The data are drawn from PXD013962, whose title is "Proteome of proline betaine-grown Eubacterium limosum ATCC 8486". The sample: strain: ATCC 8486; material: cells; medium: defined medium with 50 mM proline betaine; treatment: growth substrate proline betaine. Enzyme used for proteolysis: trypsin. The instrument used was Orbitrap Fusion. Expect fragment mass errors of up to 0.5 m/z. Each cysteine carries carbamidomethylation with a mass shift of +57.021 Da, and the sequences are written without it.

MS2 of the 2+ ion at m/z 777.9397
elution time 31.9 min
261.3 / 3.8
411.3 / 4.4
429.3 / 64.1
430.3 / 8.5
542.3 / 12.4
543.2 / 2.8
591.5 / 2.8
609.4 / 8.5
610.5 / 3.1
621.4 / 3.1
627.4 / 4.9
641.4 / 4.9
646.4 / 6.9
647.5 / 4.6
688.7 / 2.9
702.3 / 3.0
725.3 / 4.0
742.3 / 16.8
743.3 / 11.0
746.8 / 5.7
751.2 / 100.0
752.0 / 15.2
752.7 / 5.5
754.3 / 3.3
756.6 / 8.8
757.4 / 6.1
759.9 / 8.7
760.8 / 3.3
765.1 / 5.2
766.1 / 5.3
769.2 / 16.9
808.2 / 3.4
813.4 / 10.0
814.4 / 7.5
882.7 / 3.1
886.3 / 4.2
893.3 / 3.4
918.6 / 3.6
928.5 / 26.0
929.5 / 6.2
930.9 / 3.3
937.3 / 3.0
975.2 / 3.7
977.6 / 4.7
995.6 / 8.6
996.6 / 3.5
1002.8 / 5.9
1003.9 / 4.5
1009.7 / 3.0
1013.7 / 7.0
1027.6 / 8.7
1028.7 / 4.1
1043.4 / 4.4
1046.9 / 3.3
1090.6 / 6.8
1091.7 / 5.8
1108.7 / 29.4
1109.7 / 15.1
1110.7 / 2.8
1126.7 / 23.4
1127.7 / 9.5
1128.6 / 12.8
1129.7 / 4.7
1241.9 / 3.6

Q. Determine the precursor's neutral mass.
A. A neutral mass of 1553.865 Da follows from (m/z − 1.00728) × 2.

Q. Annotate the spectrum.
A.
261.3,y3
429.3,y5
542.3,y6
641.4,y7
756.6,y8
813.4,y9
928.5,y10
1027.6,y11
1128.6,y12
621.4,y13(2+)
627.4,b6
742.3,b7
1013.7,b10
1126.7,b11
411.3,y5-18
609.4,b6-18
995.6,b10-18
1108.7,b11-18
769.2,p-18(2+)
430.3,y5+i
543.2,y6+i
610.5,b6-18+i
929.5,y10+i
996.6,b10-18+i
1028.7,y11+i
1109.7,b11-18+i
1127.7,b11+i
1129.7,y12+i

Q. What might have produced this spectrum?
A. LSILTVDGDVIPAGGK
Match probability: 0.99
Other candidates: none close